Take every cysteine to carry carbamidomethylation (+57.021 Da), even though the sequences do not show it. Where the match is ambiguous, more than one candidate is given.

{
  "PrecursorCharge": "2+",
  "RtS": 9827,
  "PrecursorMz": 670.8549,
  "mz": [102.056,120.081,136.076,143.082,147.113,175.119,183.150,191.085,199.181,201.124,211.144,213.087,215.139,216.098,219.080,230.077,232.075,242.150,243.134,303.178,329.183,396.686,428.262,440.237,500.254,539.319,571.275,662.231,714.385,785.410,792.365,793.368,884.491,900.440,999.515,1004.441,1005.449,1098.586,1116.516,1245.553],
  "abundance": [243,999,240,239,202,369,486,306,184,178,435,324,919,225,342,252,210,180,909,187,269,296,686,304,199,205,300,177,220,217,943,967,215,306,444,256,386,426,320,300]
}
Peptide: LEVDGITLW[+3.9949]YK, probable, 90%
PTMs: oxidation to kynurenine on W9; Formula: C63H97N13O19; Calculated monoisotopic mass: 1339.7024 Da; Bond coverage: 6 of 10; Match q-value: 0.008; Protein's organism: Gallus gallus; Precursor neutral mass: 1339.695 Da; Stretches of unproven order: L1-E2, G5-I6, T7-L8, W9-Y10
Fragment annotation: 102.056 [imm. E]; 136.076 [imm. Y]; 147.113 [y1]; 215.139 [a2]; 243.134 [b2]; 500.254 [y3]; 714.385 [y5]; 884.491 [y7]; 999.515 [y8]; 1098.586 [y9]

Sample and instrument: Conditions of this sample: organism: Gallus gallus; fraction: high-pH fraction 7. Cleavage enzyme: trypsin. Spectra were recorded on Q Exactive using HCD fragmentation.